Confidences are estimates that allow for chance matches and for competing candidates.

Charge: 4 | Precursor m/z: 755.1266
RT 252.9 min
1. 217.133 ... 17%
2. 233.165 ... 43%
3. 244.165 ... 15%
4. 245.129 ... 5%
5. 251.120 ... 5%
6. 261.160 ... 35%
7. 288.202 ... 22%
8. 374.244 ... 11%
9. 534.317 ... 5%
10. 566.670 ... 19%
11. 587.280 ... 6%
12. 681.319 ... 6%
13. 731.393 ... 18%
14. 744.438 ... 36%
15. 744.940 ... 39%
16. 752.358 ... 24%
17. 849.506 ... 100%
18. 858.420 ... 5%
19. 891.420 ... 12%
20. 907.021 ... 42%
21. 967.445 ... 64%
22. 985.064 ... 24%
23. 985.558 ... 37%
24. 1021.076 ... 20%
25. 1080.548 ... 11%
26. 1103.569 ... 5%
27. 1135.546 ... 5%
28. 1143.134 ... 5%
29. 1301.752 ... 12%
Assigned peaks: y2 +LR 288.20, y5 +YDD 681.32, y6 +A 752.36, b8 891.42, b10 +PF 1135.55, y4-17^2+ 251.12
Call: AFADKQETPFVVIDTQM[Oxidation]ISKAYDDLR
Estimated probability: 0.60
Other possibilities: none in contention
Precursor neutral mass: 3016.477 Da

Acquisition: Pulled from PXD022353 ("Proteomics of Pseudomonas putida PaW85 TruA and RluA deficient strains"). Species sampled: Pseudomonas putida KT2440. Sample details: strain: PaW85 (KT2440 isogenic); material: whole cells; genotype: truA deletion; medium: M9 glucose + casamino acids; time: mid-log phase. Digestion was done with trypsin. The measurements were made on LTQ Orbitrap XL.